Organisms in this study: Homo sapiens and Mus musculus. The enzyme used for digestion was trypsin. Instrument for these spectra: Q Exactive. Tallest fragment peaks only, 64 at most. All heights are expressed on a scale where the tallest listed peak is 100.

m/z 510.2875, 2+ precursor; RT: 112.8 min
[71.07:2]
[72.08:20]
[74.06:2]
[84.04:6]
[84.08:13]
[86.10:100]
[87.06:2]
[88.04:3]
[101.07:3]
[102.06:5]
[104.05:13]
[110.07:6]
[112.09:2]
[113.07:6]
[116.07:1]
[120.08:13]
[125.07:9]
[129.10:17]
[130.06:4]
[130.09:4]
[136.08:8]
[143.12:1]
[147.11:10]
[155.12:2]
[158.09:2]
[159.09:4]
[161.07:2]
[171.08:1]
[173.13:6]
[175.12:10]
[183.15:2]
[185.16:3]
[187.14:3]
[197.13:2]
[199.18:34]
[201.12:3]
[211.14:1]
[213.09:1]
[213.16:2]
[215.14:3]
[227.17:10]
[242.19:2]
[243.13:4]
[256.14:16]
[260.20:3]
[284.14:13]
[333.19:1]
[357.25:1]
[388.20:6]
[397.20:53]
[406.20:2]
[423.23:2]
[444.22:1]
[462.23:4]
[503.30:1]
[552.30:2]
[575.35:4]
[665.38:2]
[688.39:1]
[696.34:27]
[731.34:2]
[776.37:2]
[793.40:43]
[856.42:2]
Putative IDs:
1. ILPWSTFR | 90%
Modifications: none
Intensity explained: 64%
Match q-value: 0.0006
Neutral mass: 1018.560 Da
Stretches of unproven order: W4-S5, T6-F7
Annotation:
imm. T: 74.06
imm. L/I: 86.10
imm. R-NH3: 112.09
imm. F: 120.08
y1-NH3: 158.09
imm. W: 159.09
y1: 175.12
int(LP-CO): 183.15
a2: 199.18
int(LP): 211.14
b2: 227.17
int(PW-CO): 256.14
int(PW): 284.14
y6-H2O 2+: 388.20
y6 2+: 397.20
y3: 423.23
y5: 696.34
y6-NH3: 776.37
y6: 793.40